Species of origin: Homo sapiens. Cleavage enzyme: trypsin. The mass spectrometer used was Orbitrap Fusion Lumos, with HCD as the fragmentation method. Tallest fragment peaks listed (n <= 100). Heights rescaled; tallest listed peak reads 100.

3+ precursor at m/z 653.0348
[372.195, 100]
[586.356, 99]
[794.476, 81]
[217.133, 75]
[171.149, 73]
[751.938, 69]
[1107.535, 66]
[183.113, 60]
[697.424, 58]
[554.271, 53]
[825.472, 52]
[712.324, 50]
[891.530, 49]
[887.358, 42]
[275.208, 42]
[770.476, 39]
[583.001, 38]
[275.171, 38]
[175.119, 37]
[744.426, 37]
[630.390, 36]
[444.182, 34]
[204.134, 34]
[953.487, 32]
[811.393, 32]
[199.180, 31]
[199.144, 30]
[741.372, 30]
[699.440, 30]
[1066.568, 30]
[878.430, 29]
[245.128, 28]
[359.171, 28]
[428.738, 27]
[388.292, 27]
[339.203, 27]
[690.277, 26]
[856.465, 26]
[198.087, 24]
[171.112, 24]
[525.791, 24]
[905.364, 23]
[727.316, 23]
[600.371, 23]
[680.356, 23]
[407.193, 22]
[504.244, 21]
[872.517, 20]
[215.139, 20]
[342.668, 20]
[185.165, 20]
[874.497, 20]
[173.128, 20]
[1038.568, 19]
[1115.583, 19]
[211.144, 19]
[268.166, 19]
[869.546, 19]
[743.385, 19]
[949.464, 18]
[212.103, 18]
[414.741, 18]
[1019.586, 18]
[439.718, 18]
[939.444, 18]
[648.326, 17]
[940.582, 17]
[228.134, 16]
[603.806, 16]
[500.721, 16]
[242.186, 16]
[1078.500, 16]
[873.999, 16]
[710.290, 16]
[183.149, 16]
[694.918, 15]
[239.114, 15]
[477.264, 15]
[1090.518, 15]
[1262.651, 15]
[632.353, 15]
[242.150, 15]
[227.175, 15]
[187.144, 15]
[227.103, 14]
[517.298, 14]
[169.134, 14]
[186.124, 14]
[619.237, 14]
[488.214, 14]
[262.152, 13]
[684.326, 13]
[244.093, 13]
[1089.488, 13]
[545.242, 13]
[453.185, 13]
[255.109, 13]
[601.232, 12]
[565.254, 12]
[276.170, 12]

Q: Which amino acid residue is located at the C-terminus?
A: K (lysine).

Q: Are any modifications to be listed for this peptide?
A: Yes. Present: cyclisation to pyroglutamate on the N-terminus.

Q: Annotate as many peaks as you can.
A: 275.208 -> y2 +KK | 388.292 -> y3 +I | 600.371 -> y5 +PD | 697.424 -> y6 +P | 794.476 -> y7 +P | 891.530 -> y8 +P | 630.390 -> y11^2+ +VRL | 694.918 -> y12^2+ +E | 751.938 -> y13^2+ +N | 825.472 -> y14^2+ +F | 873.999 -> y15^2+ +P | 583.001 -> y15^3+ | 953.487 -> b8 | 1066.568 -> b9 +L | 874.497 -> y8-NH3 | 183.113 -> a2 | 1038.568 -> a9 | 359.171 -> int. PFN | 407.193 -> int. PPPD | 488.214 -> int. PFNE | 504.244 -> int. PPPPD | 743.385 -> int. PFNEVR

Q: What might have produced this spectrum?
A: [Gln->pyro-Glu]-QVPFNEVRLPPPPDIKK (confidence 0.99)